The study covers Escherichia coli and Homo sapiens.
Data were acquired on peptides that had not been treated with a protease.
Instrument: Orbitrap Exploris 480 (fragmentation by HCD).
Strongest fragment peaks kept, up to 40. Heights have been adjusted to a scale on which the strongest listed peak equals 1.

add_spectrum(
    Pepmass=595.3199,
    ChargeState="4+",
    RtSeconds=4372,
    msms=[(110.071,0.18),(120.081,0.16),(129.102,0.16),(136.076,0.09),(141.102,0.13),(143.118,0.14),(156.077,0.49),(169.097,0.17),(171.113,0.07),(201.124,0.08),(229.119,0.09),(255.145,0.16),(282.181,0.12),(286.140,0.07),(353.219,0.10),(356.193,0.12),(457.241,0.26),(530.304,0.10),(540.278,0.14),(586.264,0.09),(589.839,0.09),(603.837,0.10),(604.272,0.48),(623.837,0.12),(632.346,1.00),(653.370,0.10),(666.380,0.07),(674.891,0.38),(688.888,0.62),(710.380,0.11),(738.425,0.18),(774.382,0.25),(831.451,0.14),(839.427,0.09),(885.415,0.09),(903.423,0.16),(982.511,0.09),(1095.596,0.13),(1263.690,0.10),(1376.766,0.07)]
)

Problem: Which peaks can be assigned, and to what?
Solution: y1 +H 156.077, y2 +V 255.145, y3 +T 356.193, y4 +T 457.241, y5 +M[+15.9949] 604.272, y7 +GL 774.382, y8 +E 903.423, b2 +AP 169.097, b3 +L 282.181, b4 +A 353.219, b10++ 530.304, b11++ +F 603.837, b12 +G 1263.690, b12++ 632.346, b13 +I 1376.766, b13++ 688.888, b14++ +V 738.425, b16++ +EG 831.451, y5-CH4SO 540.278, y5-H2O 586.264, y7-CH4SO 710.380, y8-CH4SO 839.427, y8-H2O 885.415, b12-NH3++ 623.837, a2 141.102, internal-GI-CO 143.118, internal-GI 171.113, internal-TV 201.124, internal-VE 229.119, internal-VEG 286.140, H immonium 110.071, F immonium 120.081

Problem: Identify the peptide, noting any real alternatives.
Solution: APLAKVIHDNFGIVEGLM[+15.9949]TTVH, 0.99

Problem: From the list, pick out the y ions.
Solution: y1, y2, y3, y4, y5, y7 and y8.

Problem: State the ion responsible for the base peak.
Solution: m/z: 632.346 | Ion: b12++ | Description: the first 12 residues (APLAKVIHDNFG), charge 2+